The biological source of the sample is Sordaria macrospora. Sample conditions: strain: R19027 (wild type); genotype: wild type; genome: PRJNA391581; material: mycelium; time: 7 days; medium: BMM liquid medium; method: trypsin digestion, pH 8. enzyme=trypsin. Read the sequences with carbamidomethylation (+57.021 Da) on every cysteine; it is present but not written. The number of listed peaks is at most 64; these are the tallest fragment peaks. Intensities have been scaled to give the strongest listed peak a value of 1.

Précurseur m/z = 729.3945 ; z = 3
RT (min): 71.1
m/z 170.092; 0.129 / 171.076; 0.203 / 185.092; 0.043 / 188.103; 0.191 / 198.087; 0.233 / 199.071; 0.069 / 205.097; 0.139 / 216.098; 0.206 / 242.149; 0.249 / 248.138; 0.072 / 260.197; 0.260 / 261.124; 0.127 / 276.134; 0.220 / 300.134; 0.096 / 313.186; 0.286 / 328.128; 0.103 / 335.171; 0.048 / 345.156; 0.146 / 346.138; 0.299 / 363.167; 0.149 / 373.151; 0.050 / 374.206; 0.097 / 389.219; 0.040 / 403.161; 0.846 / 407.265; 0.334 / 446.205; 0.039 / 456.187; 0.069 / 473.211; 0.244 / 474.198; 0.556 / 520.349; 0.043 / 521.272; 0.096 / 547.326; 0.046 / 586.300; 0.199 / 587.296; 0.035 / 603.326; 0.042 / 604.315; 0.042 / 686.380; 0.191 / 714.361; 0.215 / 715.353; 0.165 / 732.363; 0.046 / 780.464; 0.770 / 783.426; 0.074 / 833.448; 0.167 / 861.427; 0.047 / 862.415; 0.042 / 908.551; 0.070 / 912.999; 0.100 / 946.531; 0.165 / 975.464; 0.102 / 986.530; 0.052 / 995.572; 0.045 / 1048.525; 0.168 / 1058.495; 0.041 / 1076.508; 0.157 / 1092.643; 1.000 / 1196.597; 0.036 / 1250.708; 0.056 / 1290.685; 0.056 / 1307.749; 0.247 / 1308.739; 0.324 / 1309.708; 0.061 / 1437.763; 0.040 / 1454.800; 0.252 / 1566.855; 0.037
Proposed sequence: QSFGALQFGGTPSKPYIFLK
Probability: 99%
Mods: none; Theoretical neutral mass: 2185.1572 Da; Species: Sordaria macrospora; Precursor neutral mass: 2185.162 Da; Order taken from the database: Q1-S2, G4-L6, G10-T11, P12-S13, P15-Y16, L19-K20
Peaks accounted for:
185.092  internal PS
188.103  a_2
198.087  b_2-H2O
199.071  b_2-NH3
205.097  internal FG
216.098  b_2
242.149  internal LQ
248.138  internal QF-CO
260.197  y_2
261.124  internal PY
276.134  internal QF
313.186  internal ALQ
335.171  a_3
345.156  b_3-H2O
346.138  b_3-NH3
363.167  b_3
374.206  internal PYI
389.219  internal LQF
403.161  b_4-NH3
407.265  y_3
473.211  b_5-H2O
474.198  b_5-NH3
520.349  y_4
521.272  internal PYIF
586.300  b_6-H2O
604.315  b_6
714.361  b_7-H2O
732.363  b_7
780.464  y_6
783.426  y_14-NH3^2
861.427  b_8-H2O
862.415  b_8-NH3
908.551  y_7
975.464  b_10-H2O
1076.508  b_11-H2O
1092.643  y_9
1250.708  y_11
1307.749  y_12
1437.763  y_13-NH3
1454.800  y_13